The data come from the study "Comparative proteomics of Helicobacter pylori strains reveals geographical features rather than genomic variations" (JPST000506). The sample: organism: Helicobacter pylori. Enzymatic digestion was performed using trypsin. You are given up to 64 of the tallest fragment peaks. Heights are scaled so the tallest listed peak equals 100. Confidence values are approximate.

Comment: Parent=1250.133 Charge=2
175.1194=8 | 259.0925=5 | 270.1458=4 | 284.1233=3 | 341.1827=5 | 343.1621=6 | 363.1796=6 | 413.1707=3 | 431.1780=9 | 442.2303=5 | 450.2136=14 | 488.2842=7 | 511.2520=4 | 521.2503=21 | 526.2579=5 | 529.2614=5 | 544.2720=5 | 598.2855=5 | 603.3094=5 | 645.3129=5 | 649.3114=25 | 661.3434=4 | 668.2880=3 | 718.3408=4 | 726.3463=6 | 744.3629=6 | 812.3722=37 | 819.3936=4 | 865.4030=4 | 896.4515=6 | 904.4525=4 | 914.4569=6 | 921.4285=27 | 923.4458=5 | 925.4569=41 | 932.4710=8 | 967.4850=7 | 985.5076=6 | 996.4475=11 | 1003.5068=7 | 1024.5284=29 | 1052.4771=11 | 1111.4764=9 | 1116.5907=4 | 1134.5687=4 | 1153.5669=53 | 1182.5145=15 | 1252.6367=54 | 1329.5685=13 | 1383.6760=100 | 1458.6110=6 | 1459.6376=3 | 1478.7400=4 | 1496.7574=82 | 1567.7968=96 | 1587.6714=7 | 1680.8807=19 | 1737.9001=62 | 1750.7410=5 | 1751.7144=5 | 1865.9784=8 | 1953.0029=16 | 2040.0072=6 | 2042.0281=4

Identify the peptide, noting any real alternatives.
VSTATSSQGLALMVEVLYQASGMR - 0.99

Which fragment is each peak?
y1 at 175.1194, b3-H2O at 270.1458, b4-H2O at 341.1827, y3 at 363.1796, b5-H2O at 442.2303, y4 at 450.2136, y5 at 521.2503, b6-H2O at 529.2614, y6 at 649.3114, y7 at 812.3722, b10-H2O at 914.4569, y8 at 925.4569, b10 at 932.4710, b11 at 1003.5068, y9 at 1024.5284, b12 at 1116.5907, y10 at 1153.5669, y11 at 1252.6367, y12 at 1383.6760, y13-H2O at 1478.7400, y13 at 1496.7574, y14 at 1567.7968, y15 at 1680.8807, y16 at 1737.9001, y17 at 1865.9784, y18 at 1953.0029

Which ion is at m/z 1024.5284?
m/z 1024.5284 = y9; the last 9 residues (VLYQASGMR), charge 1+.

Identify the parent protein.
2-oxoacid:ferredoxin oxidoreductase subunit alpha (HGK51_05280, A0ABD7CCW7, Helicobacter pylori), residues 82 to 105 (not unique: other genes encoding it, 26).

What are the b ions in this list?
b10, b11 and b12.